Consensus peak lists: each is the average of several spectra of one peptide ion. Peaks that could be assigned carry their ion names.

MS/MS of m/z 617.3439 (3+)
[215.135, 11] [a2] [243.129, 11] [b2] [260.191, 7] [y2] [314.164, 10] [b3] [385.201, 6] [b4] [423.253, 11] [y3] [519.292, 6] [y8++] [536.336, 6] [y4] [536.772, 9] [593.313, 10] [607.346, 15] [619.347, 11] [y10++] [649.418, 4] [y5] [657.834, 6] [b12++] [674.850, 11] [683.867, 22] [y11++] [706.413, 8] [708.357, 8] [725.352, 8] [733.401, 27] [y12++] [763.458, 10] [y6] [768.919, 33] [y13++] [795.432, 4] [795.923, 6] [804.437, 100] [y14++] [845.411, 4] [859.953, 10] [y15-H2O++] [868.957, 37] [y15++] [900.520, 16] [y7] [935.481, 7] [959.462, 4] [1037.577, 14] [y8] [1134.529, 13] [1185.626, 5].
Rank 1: LEAAVESIHHNLLYLK - confident, 99%
Intensity explained: 76%
Cleavages seen: 13 of 15
Order not fixed by the main ion series: S7-I8, L15-K16

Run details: The sample was obtained from Zea mays. The spectra were recorded with CID fragmentation.